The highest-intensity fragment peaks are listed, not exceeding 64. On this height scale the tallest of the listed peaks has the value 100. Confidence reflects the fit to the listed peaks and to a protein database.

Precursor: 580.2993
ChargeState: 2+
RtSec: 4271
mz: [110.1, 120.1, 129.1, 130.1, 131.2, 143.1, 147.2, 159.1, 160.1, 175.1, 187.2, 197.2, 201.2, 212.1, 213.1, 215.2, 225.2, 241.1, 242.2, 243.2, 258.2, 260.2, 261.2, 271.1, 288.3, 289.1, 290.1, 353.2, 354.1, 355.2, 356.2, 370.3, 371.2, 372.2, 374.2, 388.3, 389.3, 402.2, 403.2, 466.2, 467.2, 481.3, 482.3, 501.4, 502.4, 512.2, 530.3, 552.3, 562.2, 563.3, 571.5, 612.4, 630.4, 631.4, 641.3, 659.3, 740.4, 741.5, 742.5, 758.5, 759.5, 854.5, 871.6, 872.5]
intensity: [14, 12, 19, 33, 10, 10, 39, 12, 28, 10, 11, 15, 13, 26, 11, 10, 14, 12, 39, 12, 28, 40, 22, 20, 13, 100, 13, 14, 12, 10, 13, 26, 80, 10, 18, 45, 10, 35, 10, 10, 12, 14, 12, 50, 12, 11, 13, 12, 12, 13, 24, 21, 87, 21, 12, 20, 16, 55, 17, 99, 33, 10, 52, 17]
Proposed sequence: IQQMEQLNR [99%]
Modifications: none; Matched intensity: 47%; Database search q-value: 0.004; Measured neutral mass: 1158.584 Da; Peptide ends: one end was not made by the enzyme; Order taken from the database: I1-Q2
Fragment matches:
- y1, 175.1
- b2-NH3, 225.2
- b2, 242.2
- y2, 289.1
- b3-NH3, 353.2
- b3, 370.3
- y3, 402.2
- y3 iso1, 403.2
- b4, 501.4
- b4 iso1, 502.4
- y4, 530.3
- parent-H2O 2+, 571.5
- b5-H2O, 612.4
- b5, 630.4
- b5 iso1, 631.4
- y5, 659.3
- b6-H2O, 740.4
- b6, 758.5
- b6 iso1, 759.5
- b7-NH3, 854.5
- b7, 871.6
- b7 iso1, 872.5

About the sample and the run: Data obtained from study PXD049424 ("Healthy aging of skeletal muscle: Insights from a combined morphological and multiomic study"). Sample species: Homo sapiens. The sample: material: skeletal muscle biopsy; clinical group: healthy (no neuromuscular disorder); extract: whole tissue protein lysate, tryptic digest. Protease: trypsin. Precursors were fragmented using HCD; instrument: Orbitrap Fusion Lumos. Fragments were measured at unit resolution, so match them within 0.5 m/z.